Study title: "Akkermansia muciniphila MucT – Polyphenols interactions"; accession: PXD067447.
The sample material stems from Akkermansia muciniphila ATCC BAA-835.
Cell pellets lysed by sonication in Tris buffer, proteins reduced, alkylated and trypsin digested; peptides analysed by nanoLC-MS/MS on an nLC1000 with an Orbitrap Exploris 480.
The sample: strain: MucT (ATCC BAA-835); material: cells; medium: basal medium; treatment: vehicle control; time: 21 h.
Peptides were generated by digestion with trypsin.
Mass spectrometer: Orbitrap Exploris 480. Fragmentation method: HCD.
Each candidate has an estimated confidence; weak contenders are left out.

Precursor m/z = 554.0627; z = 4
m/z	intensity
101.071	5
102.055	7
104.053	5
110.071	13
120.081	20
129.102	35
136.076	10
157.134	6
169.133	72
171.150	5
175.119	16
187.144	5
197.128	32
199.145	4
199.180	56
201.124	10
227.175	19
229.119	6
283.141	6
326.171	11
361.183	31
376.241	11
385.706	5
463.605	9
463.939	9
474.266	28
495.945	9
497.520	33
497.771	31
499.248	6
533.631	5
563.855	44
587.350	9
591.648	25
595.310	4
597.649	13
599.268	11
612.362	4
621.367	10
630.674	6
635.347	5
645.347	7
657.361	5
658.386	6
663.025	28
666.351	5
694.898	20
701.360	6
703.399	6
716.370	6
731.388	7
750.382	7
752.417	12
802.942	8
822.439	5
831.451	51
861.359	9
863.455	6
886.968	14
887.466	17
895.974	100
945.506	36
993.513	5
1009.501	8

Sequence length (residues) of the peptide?
A total of 20 residues.

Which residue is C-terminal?
R (arginine).

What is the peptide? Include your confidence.
ILPVEGTDFDLRKAALLGER, 99%

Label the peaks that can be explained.
175.12 is y1, 361.18 is y3, 474.27 is y4, 587.35 is y5, 658.39 is y6, 563.86 is y10++, 376.24 is y10+++, 621.37 is y11++, 694.90 is y12++, 463.61 is y12+++, 752.42 is y13++, 802.94 is y14++, 831.45 is y15++, 895.97 is y16++, 597.65 is y16+++, 945.51 is y17++, 630.67 is y17+++, 663.03 is y18+++, 497.52 is y18++++, 227.18 is b2, 612.36 is y11-H2O++, 822.44 is y15-H2O++, 886.97 is y16-H2O++, 887.47 is y16-NH3++, 199.18 is a2, 169.13 is int. PV-CO, 197.13 is int. PV, 201.12 is int. VE-CO, 229.12 is int. VE, 326.17 is int. PVE, 599.27 is int. PVEGTD, 102.06 is imm. E, 120.08 is imm. F, 463.94 is y12+++ isotope, 497.77 is y18++++ isotope